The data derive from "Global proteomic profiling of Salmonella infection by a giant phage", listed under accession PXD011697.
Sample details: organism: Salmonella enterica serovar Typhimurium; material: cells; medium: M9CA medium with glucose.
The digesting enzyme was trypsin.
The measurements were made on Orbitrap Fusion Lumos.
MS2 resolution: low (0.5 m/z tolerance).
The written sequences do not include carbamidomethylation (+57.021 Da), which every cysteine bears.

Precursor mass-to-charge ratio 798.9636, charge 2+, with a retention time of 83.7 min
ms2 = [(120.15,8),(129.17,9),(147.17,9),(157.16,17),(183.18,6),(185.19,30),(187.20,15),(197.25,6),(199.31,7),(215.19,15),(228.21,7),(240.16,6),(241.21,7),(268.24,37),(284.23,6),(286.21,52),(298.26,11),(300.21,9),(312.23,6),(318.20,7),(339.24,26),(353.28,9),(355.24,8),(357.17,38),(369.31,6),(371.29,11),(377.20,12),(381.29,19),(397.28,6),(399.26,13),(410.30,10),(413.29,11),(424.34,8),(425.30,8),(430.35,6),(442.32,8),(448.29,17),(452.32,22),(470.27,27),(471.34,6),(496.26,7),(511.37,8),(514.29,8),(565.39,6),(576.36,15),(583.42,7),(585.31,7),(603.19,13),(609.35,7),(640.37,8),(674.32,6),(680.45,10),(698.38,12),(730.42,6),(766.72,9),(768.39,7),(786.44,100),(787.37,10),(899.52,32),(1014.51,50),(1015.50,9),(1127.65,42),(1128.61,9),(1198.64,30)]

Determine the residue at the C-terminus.
Lysine (K).

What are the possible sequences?
IATLALDIPLQATEK
Posterior probability: 0.99

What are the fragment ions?
786.44: y7, 286.21: b3, 1014.51: y9, 1127.65: y10, 268.24: b3-18, 899.52: y8, 1198.64: y11, 185.19: b2, 470.27: b5, 452.32: b5-18, 381.29: b4-18, 448.29: y4, 157.16: a2, 576.36: y5, 399.26: b4, 377.20: y3, 698.38: b7, 371.29: a4, 680.45: b7-18, 787.37: y7 iso1, 129.17: y1-18, 1015.50: y9 iso1, 147.17: y1, 1128.61: y10 iso1, 442.32: a5, 583.42: b6, 768.39: y7-18, 471.34: b5 iso1, 565.39: b6-18, 430.35: y4-18

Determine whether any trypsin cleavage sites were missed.
Zero missed sites.

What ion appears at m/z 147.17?
Assignment for m/z 147.17: y1, i.e. the last residue (K), charge 1+.

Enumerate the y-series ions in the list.
y1, y3, y4, y5, y7, y8, y9, y10 and y11.